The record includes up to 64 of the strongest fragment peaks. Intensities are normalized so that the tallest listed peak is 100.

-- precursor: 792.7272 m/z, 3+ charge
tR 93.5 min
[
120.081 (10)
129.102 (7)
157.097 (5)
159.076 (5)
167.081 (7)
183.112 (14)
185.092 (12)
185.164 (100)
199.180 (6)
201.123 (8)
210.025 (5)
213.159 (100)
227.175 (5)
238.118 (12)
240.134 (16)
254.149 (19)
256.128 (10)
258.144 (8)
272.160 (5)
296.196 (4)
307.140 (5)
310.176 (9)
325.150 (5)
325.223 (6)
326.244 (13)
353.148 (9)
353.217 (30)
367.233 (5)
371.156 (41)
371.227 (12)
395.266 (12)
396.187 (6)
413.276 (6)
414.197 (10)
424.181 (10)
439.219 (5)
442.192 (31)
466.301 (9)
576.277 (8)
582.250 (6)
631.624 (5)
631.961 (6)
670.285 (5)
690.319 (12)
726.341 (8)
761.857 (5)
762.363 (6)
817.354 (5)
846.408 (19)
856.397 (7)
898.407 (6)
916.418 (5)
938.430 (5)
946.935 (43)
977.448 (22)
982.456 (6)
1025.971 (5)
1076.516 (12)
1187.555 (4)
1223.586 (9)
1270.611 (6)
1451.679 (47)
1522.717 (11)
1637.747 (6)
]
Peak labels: {"310.176": "y(2) +KY", "439.219": "y(3) +E", "576.277": "y(4) +H", "690.319": "y(5) +N", "846.408": "y(7) +GV", "977.448": "y(8) +M", "1076.516": "y(9) +V", "1223.586": "y(10) +F", "1451.679": "y(12) +PM", "726.341": "y(12)++", "1522.717": "y(13) +A", "761.857": "y(13)++", "1637.747": "y(14) +D", "898.407": "y(16)++ +SA", "946.935": "y(17)++ +P", "982.456": "y(18)++ +A", "1025.971": "y(19)++ +S", "213.159": "b(2) +VI", "326.244": "b(3) +I", "413.276": "b(4) +S", "938.430": "y(17)-NH3++", "395.266": "b(4)-H2O", "466.301": "b(5)-H2O", "185.164": "a(2)", "129.102": "internal GV-CO", "157.097": "internal GV", "159.076": "internal SA", "167.081": "internal PS-H2O", "183.112": "internal IS-H2O", "185.092": "internal PS", "199.180": "internal II-CO", "201.123": "internal IS", "227.175": "internal II", "238.118": "internal SAP-H2O", "240.134": "internal EK-H2O", "254.149": "internal ISA-H2O", "256.128": "internal SAP", "258.144": "internal EK", "272.160": "internal ISA", "371.156": "internal PSAD", "442.192": "internal PSADA", "120.081": "imm. F", "762.363": "y(13)++ M+1"}
Leading candidate: VIISAPSADAPMFVMGVNHEKY, probability 99%
Mods: none | Theoretical neutral mass: 2375.1654 Da | Share of listed intensity explained: 82% | Termini: one end was not made by the enzyme | Order not fixed by the main ion series: V1-I2, S7-A8, P11-M12, G16-V17, K21-Y22

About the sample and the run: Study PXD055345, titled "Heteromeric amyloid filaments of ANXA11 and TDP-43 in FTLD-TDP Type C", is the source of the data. The biological source of the sample is Homo sapiens. The sample: material: prefrontal cortex, sarkosyl-insoluble filament extract; clinical group: FTLD-TDP type C; extract: sarkosyl-insoluble, chymotrypsin digest; fraction: 2. Protease used: chymotrypsin. MS2 spectra: HCD, acquired on Q Exactive Plus.